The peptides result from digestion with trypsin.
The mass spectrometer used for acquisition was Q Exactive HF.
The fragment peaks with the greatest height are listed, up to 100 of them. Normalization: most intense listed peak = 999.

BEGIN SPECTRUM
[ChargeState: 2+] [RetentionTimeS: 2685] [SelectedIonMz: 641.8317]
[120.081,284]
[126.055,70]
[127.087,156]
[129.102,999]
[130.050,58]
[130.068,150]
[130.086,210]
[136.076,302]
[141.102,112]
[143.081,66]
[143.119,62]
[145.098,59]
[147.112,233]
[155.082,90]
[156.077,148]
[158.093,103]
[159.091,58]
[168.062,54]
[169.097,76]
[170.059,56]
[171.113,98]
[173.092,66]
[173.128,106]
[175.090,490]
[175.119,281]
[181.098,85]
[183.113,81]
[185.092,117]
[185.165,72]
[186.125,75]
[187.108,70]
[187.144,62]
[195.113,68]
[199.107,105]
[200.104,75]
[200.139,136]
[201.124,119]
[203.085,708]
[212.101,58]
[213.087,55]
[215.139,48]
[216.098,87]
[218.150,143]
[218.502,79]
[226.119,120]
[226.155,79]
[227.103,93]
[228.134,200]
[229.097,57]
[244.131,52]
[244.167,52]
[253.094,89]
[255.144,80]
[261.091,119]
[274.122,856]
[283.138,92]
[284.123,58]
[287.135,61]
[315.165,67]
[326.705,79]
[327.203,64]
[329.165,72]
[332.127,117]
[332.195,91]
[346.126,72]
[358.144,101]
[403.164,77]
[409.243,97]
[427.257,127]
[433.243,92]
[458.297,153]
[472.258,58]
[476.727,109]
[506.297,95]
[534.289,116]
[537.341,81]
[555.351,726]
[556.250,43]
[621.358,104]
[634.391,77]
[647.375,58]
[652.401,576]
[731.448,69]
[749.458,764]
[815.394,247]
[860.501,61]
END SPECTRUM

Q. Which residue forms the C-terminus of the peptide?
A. K = lysine.

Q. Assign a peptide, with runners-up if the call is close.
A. MAAMEPPPPTLK
How sure: secure, 99%
Not ruled out: -

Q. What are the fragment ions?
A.
129.102 → y1-H2O
130.086 → y1-NH3
147.112 → y1
175.090 → a2
203.085 → b2
274.122 → b3
326.705 → y6^2
332.127 → AME internal
358.144 → MEP internal
403.164 → AAME internal
409.243 → PPTL internal
458.297 → y4
506.297 → PPPTL internal
537.341 → y5-H2O
555.351 → y5
634.391 → y6-H2O
652.401 → y6
731.448 → y7-H2O
749.458 → y7
Apparently also in the isolation window: KGDATNLDHVQVLTTNAK (3+, m/z 642.34): b2 186.125, y2 218.150, y3 332.195, y4 433.243, y5 534.289, y6 647.375, b8 815.394